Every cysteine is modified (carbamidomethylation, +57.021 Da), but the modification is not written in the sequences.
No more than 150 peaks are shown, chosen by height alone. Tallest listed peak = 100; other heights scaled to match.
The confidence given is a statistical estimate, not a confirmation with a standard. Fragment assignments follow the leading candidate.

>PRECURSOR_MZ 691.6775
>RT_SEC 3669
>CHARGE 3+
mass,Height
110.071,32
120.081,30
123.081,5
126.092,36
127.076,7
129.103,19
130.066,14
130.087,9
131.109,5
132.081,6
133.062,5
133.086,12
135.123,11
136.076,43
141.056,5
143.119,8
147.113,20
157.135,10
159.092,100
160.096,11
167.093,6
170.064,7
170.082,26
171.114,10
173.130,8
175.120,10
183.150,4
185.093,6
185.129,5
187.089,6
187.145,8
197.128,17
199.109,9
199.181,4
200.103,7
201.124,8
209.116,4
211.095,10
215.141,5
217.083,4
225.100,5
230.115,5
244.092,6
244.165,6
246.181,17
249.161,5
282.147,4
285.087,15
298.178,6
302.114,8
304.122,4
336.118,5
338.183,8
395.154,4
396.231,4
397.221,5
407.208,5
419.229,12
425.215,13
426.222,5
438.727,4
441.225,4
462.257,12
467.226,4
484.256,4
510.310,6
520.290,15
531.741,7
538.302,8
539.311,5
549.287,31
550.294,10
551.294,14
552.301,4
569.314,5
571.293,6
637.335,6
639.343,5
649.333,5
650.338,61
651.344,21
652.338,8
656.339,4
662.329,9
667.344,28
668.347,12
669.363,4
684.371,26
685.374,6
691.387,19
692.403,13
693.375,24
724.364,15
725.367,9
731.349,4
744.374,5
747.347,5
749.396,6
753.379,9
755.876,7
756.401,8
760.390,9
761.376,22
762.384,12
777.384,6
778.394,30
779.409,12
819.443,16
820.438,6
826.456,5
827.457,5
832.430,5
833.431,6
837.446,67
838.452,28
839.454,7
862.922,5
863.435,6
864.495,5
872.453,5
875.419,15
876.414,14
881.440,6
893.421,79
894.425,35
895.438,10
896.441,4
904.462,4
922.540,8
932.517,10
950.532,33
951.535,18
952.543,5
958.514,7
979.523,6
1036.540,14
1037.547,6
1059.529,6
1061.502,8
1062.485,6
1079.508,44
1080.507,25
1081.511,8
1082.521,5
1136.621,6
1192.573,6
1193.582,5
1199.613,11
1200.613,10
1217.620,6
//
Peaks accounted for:
H immonium: 110.071
y1-H2O: 129.103
y1-NH3: 130.087
y1: 147.113
W immonium: 159.092
W immonium isotope: 160.096
a2: 173.130
b2: 201.124
internal SE: 217.083
internal SH: 225.100
internal QT: 230.115
internal DQ: 244.092
y2: 246.181
internal WD: 302.114
b3: 338.183
a4: 397.221
b4-H2O: 407.208
b4: 425.215
b4 isotope: 426.222
b7++: 441.225
y4: 462.257
internal HSIE: 467.226
b5-H2O: 520.290
y9-NH3++: 531.741
b5: 538.302
y5: 549.287
y5 isotope: 550.294
b6-H2O: 649.333
y6: 650.338
y6 isotope: 651.344
b6: 667.344
b6 isotope: 668.347
y7-H2O: 760.390
y7-NH3: 761.376
y7-NH3 isotope: 762.384
y7: 778.394
b7-H2O: 863.435
y8-H2O: 875.419
b7: 881.440
y8: 893.421
y8 isotope: 894.425
y9-H2O: 1061.502
y9-NH3: 1062.485
y9: 1079.508
y9 isotope: 1080.507
y9 2nd isotope: 1081.511
y9 3rd isotope: 1082.521
Ranking:
  LSHSIEK[Malonyl]LWDQTSSEVK (99%)
Molecular formula: C90H141N23O33
Error: +2.1 ppm
Bond coverage: 14 of 16
Protein: Retinol dehydrogenase 7 (Rdh7, O88451)
Position in protein: 218-234
Protein's organism: Mus musculus
Residues the ladder does not order: L1-S2, S14-E15

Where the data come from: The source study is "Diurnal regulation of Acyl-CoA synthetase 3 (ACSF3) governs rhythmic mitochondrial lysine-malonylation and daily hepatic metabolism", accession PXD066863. The material is from Mus musculus. Recorded for this sample: material: liver; genotype: Acsf3 knockdown (sh-Acsf3); time: 21 hour; extract: anti-malonyl-lysine antibody enrichment; spike-in: heavy SILAC liver reference mix. Proteolysis was carried out with trypsin. These are HCD spectra acquired on Orbitrap Exploris 480.